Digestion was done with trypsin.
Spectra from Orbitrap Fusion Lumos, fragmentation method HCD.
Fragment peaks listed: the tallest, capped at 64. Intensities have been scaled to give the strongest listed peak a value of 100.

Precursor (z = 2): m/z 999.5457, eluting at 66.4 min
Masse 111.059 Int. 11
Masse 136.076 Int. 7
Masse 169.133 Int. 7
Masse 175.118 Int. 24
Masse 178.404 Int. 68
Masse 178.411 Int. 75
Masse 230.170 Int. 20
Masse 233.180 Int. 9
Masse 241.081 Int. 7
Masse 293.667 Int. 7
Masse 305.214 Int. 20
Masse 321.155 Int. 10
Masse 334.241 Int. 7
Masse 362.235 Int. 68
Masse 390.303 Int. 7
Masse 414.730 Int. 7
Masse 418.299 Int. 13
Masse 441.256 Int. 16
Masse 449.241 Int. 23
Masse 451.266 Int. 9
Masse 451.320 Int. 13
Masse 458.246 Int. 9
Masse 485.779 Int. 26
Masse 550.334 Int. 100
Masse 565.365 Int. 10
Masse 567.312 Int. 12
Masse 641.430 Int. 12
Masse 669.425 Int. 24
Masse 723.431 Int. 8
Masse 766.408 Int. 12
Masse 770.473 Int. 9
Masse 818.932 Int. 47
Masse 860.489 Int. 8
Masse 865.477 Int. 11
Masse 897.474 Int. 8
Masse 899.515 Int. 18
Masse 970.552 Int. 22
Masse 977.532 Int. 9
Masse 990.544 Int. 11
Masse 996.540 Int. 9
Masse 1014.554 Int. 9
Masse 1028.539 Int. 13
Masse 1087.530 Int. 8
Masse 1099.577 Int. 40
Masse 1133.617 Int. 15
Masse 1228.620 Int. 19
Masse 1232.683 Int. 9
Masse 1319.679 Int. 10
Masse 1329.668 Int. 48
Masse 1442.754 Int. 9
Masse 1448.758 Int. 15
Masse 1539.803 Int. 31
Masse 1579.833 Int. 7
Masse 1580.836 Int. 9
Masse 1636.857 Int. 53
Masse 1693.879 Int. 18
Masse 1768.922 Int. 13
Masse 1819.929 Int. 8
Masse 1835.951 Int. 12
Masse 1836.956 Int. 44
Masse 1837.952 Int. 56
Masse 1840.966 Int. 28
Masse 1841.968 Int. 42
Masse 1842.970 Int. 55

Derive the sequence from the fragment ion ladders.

Given a precursor m/z of 999.5457 and a charge of 2+, the neutral mass equals 1997.077 Da.

The y-ion series, read from the C-terminus, with a start of 19.018 (water plus a proton):
y1 175.118: +156.100 = R
y3 451.266: +276.148 = a gap that may be L/I + Y (this step gives no order)
y4 550.334: +99.068 = V
y6 766.408: +216.074 = a gap that may be D + T, or E + S (this step gives no order)
y7 865.477: +99.069 = V
y8 1028.539: +163.062 = Y
y9 1099.577: +71.038 = A
y10 1228.620: +129.043 = E
y11 1329.668: +101.048 = T
y12 1442.754: +113.086 = L/I
y13 1539.803: +97.049 = P
y14 1636.857: +97.054 = P
The whole peptide (MH+) lies 361.23 above the last y ion, matching G with the terminal +304.21

The b ladder begins at 1.007 (a proton) and is read from the N-terminus:
b1 362.235: +361.228 = G with the terminal +304.21
b? 669.425: +307.190 = an unassigned stretch
b? 770.473: +101.048 = T
b? 899.515: +129.042 = E
b? 970.552: +71.037 = A
b? 1133.617: +163.065 = Y
b? 1232.683: +99.066 = V
b? 1448.758: +216.075 = a gap that may be D + T, or E + S (this step gives no order)

Reading, N- to C-terminus: [TMTpro]-GPPLTEAYV[216.075]V[276.148]R (unresolved stretches are given as masses). I and L are not distinguished.

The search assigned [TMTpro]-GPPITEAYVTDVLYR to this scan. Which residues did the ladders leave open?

Gap 216.075 -> TD (216.075)
Gap 276.148 -> LY (276.147)
Total: 1997.079 Da calculated, 1997.077 Da from the precursor.

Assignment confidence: 0.99
Peak labels:
550.334 y4
362.235 b1
1636.857 y14
1329.668 y11
818.932 y14++
1099.577 y9
1539.803 y13
669.425 b4
175.118 y1
970.552 b7
305.214 whole tag
1228.620 y10
899.515 b6
1448.758 b11
1133.617 b8
1028.539 y8
766.408 y6
641.430 a4
865.477 y7
990.544 precursor-H2O++
321.155 y2-NH3
1232.683 b9
770.473 b5
1442.754 y12
451.266 y3
136.076 immonium Y
334.241 a1